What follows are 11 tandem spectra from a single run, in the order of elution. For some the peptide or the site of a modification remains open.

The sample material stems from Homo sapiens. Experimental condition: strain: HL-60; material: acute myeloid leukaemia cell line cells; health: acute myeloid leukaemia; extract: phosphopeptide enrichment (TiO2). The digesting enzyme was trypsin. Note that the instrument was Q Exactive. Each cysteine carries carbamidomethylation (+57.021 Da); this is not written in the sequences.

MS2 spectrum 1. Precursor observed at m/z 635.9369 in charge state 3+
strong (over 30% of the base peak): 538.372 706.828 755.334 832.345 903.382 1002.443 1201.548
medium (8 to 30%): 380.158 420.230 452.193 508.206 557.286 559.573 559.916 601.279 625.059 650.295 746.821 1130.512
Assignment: ASAPS(+79.97)PNAQVACDHCLK (confidence 75%); AS(+79.97)APSPNAQVACDHCLK (confidence 20%)
The doubt is over which residue is modified.
Source protein: E3 ubiquitin/ISG15 ligase TRIM25 (TRIM25, Q14258) | Protein's organism: Homo sapiens
Peak annotations under the best match: 420.230 y3 | 452.193 y7++ | 557.286 y4 | 559.573 y14+++ | 601.279 y10++ | 706.828 y12++ | 832.345 y6 | 903.382 y7 | 1002.443 y8 | 1130.512 y9 | 1201.548 y10

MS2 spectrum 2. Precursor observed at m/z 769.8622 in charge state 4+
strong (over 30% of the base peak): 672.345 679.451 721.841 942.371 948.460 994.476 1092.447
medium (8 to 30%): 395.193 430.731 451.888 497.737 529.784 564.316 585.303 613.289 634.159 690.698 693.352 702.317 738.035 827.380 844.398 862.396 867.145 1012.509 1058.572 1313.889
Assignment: ESLTEAEVATEKEGEDGDQPTT(+79.97)PPKPLK (confidence 55%)
Peak annotations: 430.731 y7++ | 529.784 y9++ | 585.303 y10-NH3++ | 613.289 b6-H2O | 679.451 y6 | 1058.572 y9

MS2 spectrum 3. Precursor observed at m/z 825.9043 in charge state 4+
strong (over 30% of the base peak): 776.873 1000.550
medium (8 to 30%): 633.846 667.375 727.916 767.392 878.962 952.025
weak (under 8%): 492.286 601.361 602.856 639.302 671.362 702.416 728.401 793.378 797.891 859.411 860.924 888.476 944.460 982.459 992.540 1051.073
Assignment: SKSS(+79.97)PTSPTSCTPPPRPPVLEEWTSAAKPK (confidence 20%); SKSSPTS(+79.97)PTSCTPPPRPPVLEEWTSAAKPK (confidence 20%); S(+79.97)KSSPTSPTSCTPPPRPPVLEEWTSAAKPK (confidence 5%); SKS(+79.97)SPTSPTSCTPPPRPPVLEEWTSAAKPK (confidence 5%)
The doubt is over which residue is modified.
Peak annotations under the best match: 601.361 y6 | 667.375 y18+++ | 671.362 y12-NH3++ | 702.416 y7 | 728.401 y13++ | 952.025 y17++ | 1000.550 y18++ | 1051.073 y19++

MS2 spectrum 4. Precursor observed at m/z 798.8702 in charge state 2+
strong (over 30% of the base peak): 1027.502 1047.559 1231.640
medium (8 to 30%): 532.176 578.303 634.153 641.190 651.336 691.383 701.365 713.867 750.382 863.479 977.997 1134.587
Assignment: TPS(+79.97)PSPSTALQQFR (confidence 50%); T(+79.97)PSPSPSTALQQFR (confidence 40%)
The doubt is over which residue is modified.
Source protein: Exonuclease 1 (EXO1, Q9UQ84) | Protein's organism: Homo sapiens
Peak annotations under the best match: 532.176 b5-H2O | 578.303 y4 | 691.383 y5 | 863.479 y7 | 1047.559 y9 | 1134.587 y10 | 1231.640 y11

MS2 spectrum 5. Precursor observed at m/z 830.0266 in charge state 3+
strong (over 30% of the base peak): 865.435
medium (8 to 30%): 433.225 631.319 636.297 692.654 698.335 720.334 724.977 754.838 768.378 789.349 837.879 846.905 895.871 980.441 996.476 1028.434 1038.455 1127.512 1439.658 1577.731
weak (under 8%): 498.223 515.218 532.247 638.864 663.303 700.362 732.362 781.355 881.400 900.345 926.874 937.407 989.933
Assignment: LSDPPTSPSS(+79.97)PSQMMPHVQTHF (confidence 90%); LSDPPTSPS(+79.97)SPSQMMPHVQTHF (confidence 5%)
The doubt is over which residue is modified.
Calculated mass: 2487.0600 Da | Matched intensity: 71% | Cleavages seen: 10 of 21 | Source protein: Myotubularin (MTM1, Q13496) | Protein's organism: Homo sapiens
Peak annotations under the best match: 433.225 y7++ | 515.218 y4-NH3 | 532.247 y4 | 631.319 y5 | 663.303 y11-NH3++ | 698.335 b7 | 720.334 y12++ | 724.977 y19+++ | 754.838 y13-H3PO4++ | 768.378 y6 | 865.435 y7 | 895.871 y15++ | 996.476 y8 | 1038.455 y18++ | 1127.512 y9 | 1439.658 y12

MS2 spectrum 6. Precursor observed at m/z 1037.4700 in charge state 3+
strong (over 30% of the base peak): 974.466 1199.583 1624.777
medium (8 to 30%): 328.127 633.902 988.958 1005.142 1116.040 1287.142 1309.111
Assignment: SNS(+79.97)GLGGEVSGVM(+15.99)SKPNVDPQPWFQDGPK (confidence 20%); SNSGLGGEVS(+79.97)GVM(+15.99)SKPNVDPQPWFQDGPK (confidence 15%); S(+79.97)NSGLGGEVSGVM(+15.99)SKPNVDPQPWFQDGPK (confidence 15%); SNSGLGGEVSGVM(+15.99)S(+79.97)KPNVDPQPWFQDGPK (confidence 10%)
The doubt is over which residue is modified.
Peak annotations under the best match: 328.127 b4-H3PO4 | 974.466 y8 | 1199.583 y10 | 1624.777 y14

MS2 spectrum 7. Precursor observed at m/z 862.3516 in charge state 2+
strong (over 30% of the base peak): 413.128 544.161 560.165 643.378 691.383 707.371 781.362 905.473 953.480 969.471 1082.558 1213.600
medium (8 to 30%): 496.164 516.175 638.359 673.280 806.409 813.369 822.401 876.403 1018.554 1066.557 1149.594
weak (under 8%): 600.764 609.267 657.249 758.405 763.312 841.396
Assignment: (+42.01)-S(+79.97)GDEMIFDPTM(+15.99)SKK (confidence 50%); (+42.01)-S(+79.97)GDEM(+15.99)IFDPTMSKK (confidence 40%)
The doubt is over which residue is modified.
Source protein: Eukaryotic translation initiation factor 2 subunit 2 (EIF2S2, P20042) | Protein's organism: Homo sapiens
Peak annotations under the best match: 413.128 b4-H3PO4 | 544.161 b5-H3PO4 | 643.378 y6-CH4SO | 657.249 b6-H3PO4 | 707.371 y6 | 758.405 y7-CH4SO | 813.369 p-H3PO4++ | 822.401 y7 | 905.473 y8-CH4SO | 969.471 y8 | 1018.554 y9-CH4SO | 1082.558 y9 | 1149.594 y10-CH4SO | 1213.600 y10

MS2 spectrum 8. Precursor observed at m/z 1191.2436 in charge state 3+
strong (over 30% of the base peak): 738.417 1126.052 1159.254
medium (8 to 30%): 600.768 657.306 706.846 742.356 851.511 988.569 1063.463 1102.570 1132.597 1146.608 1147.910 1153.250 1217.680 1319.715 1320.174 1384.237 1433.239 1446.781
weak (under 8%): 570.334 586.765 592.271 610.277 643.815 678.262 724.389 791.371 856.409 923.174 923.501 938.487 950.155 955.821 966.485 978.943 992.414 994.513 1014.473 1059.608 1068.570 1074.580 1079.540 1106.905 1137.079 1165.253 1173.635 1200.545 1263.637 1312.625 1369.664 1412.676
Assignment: SS(+79.97)PQLDPLRKS(+79.97)PTMEQAVQTASAHLPAPAAVGR (confidence 40%); S(+79.97)SPQLDPLRKS(+79.97)PTMEQAVQTASAHLPAPAAVGR (confidence 25%); SS(+79.97)PQLDPLRKSPT(+79.97)MEQAVQTASAHLPAPAAVGR (confidence 10%); S(+79.97)SPQLDPLRKSPT(+79.97)MEQAVQTASAHLPAPAAVGR (confidence 5%)
The doubt is over which residue is modified.
Peak annotations under the best match: 570.334 y6 | 610.277 b6-H3PO4 | 738.417 y8 | 851.511 y9 | 988.569 y10 | 994.513 y20-NH3++ | 1014.473 b18-H3PO4++ | 1059.608 y11 | 1063.463 b18++ | 1217.680 y13 | 1446.781 y15

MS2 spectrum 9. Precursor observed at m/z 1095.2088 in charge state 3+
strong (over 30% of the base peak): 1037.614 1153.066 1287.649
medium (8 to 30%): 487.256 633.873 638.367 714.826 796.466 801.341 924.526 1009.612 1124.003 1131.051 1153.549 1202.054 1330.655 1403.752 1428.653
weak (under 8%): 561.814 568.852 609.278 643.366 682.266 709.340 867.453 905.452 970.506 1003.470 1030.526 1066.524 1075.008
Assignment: RVVLGDGVQLPPGDYSTTPGGTLFSTT(+79.97)PGGTR (confidence 50%); RVVLGDGVQLPPGDYSTTPGGTLFS(+79.97)TTPGGTR (confidence 25%); RVVLGDGVQLPPGDYSTTPGGTLFST(+79.97)TPGGTR (confidence 10%)
The doubt is over which residue is modified.
Source protein: Eukaryotic translation initiation factor 4E-binding protein 1 (EIF4EBP1, Q13541) | Protein's organism: Homo sapiens
Peak annotations under the best match: 487.256 y5 | 609.278 y11++ | 714.826 y14++ | 796.466 b8 | 905.452 y9-H3PO4 | 924.526 b9 | 1009.612 a10 | 1037.614 b10 | 1075.008 y22-H3PO4++ | 1124.003 y22++ | 1330.655 y14-H3PO4 | 1403.752 b14 | 1428.653 y14

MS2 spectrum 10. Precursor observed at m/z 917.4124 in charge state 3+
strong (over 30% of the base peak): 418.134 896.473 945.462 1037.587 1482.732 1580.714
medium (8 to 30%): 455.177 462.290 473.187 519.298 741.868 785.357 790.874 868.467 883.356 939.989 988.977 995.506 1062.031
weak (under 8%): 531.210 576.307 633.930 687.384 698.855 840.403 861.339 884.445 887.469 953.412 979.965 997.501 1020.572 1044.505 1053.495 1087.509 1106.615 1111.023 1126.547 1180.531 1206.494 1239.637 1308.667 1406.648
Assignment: (+42.01)-MEDLDQSPLVSSSDS(+79.97)PPRPQPAFK (confidence 70%); (+42.01)-MEDLDQSPLVSSS(+79.97)DSPPRPQPAFK (confidence 20%)
The doubt is over which residue is modified.
Source protein: Reticulon-4 (RTN4, Q9NQC3) | Protein's organism: Homo sapiens
Peak annotations under the best match: 418.134 b3 | 473.187 EDLD internal | 519.298 y9++ | 531.210 b4 | 687.384 y6 | 741.868 y14-H3PO4++ | 790.874 y14++ | 840.403 y15++ | 861.339 b7 | 896.473 y17-H3PO4++ | 939.989 y18-H3PO4++ | 945.462 y17++ | 979.965 y18-H2O++ | 988.977 y18++ | 1020.572 y9-NH3 | 1037.587 y9 | 1044.505 y19-NH3++ | 1106.615 y10-H3PO4 | 1308.667 y12-H3PO4 | 1406.648 y12 | 1482.732 y14-H3PO4 | 1580.714 y14

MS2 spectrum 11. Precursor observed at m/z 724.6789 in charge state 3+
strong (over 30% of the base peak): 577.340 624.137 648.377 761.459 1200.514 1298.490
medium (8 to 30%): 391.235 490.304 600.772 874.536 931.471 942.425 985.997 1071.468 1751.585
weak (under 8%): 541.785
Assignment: S(+79.97)NSGRELTDEEILASVMIK (confidence 50%); SNS(+79.97)GRELTDEEILASVMIK (confidence 25%); SNSGRELT(+79.97)DEEILASVMIK (confidence 15%)
The doubt is over which residue is modified.
Source protein: WD repeat-containing protein 44 (WDR44, Q5JSH3) | Protein's organism: Homo sapiens
Peak annotations under the best match: 391.235 y3 | 490.304 y4 | 577.340 y5 | 648.377 y6 | 761.459 y7 | 874.536 y8 | 942.425 b9-H3PO4 | 1071.468 b10-H3PO4 | 1200.514 b11-H3PO4 | 1298.490 b11